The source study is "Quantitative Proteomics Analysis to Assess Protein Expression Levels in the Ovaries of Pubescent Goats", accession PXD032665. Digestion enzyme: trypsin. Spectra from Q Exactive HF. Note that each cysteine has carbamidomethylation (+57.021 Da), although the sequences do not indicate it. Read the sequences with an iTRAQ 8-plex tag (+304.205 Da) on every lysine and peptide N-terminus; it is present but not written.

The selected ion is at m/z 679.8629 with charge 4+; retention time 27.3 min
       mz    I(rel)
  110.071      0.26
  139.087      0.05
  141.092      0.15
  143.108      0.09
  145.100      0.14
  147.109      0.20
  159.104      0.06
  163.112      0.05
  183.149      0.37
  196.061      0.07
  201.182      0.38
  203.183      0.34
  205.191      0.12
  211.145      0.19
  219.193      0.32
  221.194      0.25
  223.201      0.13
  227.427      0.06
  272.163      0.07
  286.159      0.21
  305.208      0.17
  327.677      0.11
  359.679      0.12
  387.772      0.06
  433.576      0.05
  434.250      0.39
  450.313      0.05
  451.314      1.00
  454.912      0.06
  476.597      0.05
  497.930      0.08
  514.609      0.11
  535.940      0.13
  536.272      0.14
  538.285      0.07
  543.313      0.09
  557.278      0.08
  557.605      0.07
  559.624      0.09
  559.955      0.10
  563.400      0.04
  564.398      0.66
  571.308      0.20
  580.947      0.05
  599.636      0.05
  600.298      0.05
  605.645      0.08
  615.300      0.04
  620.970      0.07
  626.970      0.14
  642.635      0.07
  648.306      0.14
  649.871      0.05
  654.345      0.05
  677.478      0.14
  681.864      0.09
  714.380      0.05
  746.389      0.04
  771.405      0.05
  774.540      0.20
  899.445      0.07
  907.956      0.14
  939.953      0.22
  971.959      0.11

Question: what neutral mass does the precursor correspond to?
Result 2715.422 Da; calc: (m/z − 1.00728) × 4.

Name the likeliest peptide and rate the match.
EHM(+15.99)M(+15.99)KEENASDPLIK [0.99]

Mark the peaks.
451.31: y1 +K
564.40: y2 +I
677.48: y3 +L
774.54: y4 +P
387.77: y4^2
434.25: b1 +E
571.31: b2 +H
286.16: b2^2
359.68: b3^2 +M(+15.99)
557.28: b8^3
580.95: b9^3 +A
971.96: b11^2 +SD
648.31: b11^3
654.35: b3-CH4SO
543.31: a2
110.07: H immonium
305.21: whole tag

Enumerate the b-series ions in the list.
b1, b2, b3, b8, b9 and b11.

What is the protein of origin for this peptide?
Dehydrogenase/reductase 1 (DHRS1, A0A452DXW0), residues 203 to 217.

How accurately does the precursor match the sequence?
Expected m/z 679.8658; deviation -4.2 ppm.

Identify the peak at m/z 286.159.
That's b2^2 at m/z 286.159, in other words the first 2 residues (EH), charge 2+.